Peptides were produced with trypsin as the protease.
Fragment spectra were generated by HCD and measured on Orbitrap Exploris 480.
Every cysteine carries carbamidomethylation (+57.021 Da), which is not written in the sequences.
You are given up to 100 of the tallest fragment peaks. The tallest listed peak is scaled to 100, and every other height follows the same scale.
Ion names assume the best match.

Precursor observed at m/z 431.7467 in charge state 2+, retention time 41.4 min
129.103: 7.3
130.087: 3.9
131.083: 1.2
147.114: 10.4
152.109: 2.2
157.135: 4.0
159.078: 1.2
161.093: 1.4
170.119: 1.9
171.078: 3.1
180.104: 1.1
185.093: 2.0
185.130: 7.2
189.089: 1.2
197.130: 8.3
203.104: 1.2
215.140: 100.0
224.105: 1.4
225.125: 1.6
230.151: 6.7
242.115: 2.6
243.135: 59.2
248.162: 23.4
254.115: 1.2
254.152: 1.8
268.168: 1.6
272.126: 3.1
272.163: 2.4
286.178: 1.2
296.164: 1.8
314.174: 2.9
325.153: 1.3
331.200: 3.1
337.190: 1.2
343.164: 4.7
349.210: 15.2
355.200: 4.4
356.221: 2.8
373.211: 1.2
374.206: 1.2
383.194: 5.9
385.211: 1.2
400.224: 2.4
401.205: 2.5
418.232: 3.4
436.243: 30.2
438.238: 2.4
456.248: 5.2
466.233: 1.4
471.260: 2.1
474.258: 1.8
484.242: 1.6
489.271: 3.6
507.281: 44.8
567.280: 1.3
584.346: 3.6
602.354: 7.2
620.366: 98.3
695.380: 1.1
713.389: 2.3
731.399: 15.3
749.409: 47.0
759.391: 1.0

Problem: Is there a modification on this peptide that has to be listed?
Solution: No, none to report.

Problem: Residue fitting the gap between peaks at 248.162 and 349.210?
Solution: The observed gap, 101.048, agrees with the residue mass of threonine (T), 101.048.

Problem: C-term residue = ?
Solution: Lysine, K.

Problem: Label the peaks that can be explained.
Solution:
y1+ +K	147.114
y2+ +T	248.162
y3+ +T	349.210
y4+ +S	436.243
y5+ +A	507.281
y6+ +L	620.366
y7+ +E	749.409
b2+ +LE	243.135
b3+ +L	356.221
y1-H2O+	129.103
y1-NH3+	130.087
y2-H2O+	230.151
y3-H2O+	331.200
y4-H2O+	418.232
y5-H2O+	489.271
y6-H2O+	602.354
y7-H2O+	731.399
b2-H2O+	225.125
a2+	215.140
internal-AS-CO	131.083
internal-LA-CO	157.135
internal-AS	159.078
internal-ST-CO	161.093
internal-ST-H2O	171.078
internal-TT-H2O	185.093
internal-LA	185.130
internal-ST	189.089
internal-TT	203.104
internal-LAS-H2O	254.152
internal-LAS	272.163
internal-ELA-H2O	296.164
internal-ELA	314.174
internal-LAST	373.211
internal-ELAS	401.205

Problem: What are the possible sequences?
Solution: LELASTTK (near certain)

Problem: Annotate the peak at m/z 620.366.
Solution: Ion: y6+. m/z: 620.366. Corresponds to the last 6 residues (LASTTK), charge 1+.

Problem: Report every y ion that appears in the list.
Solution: y1, y2, y3, y4, y5, y6 and y7.